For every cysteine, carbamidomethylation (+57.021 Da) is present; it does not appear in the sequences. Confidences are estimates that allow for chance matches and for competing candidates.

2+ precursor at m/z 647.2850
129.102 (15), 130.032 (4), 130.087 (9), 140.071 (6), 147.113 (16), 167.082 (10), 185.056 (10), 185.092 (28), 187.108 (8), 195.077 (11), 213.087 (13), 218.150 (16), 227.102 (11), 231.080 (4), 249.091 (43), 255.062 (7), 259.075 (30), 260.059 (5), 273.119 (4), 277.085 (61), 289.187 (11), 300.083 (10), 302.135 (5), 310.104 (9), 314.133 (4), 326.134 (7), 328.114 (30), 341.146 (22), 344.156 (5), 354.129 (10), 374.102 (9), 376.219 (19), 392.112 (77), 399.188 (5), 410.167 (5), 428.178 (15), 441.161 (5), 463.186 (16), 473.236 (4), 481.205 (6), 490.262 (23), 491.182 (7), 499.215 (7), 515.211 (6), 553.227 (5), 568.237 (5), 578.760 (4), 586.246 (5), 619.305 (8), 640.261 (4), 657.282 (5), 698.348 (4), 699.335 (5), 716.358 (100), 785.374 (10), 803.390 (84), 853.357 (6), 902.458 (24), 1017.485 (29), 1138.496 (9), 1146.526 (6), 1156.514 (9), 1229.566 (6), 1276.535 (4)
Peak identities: 129.102 (y1-H2O), 130.087 (y1-NH3), 147.113 (y1), 167.082 (SP-H2O internal), 185.092 (SP internal), 187.108 (VS internal), 213.087 (b2-CH4SO), 218.150 (y2), 227.102 (PE internal), 249.091 (a2), 259.075 (b2-H2O), 273.119 (NSA internal), 277.085 (b2), 289.187 (y3), 302.135 (DVS internal), 314.133 (SPE internal), 328.114 (b3-CH4SO), 341.146 (PEN internal), 344.156 (NSAA internal), 374.102 (b3-H2O), 376.219 (y4), 392.112 (b3), 399.188 (DVSP internal), 428.178 (SPEN internal), 463.186 (a4), 473.236 (y5-NH3), 490.262 (y5), 491.182 (b4), 499.215 (PENSA internal), 619.305 (y6), 698.348 (y7-H2O), 699.335 (y7-NH3), 716.358 (y7), 785.374 (y8-H2O), 803.390 (y8), 902.458 (y9), 1017.485 (y10), 1146.526 (y11)
Plausible peptides:
  M(+15.99)EDVSPENSAAK (near certain)
PTMs: oxidation on M1; Formula: C51H84N14O23S; Intensity explained: 83%; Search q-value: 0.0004; Precursor neutral mass: 1292.555 Da; Stretches of unproven order: none

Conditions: Species in the dataset: Spodoptera frugiperda and Trichoplusia ni. Peptides were produced with trypsin as the protease. These are deconvoluted peaks, so an ion of higher charge, the precursor included, can appear at its 1+ m/z.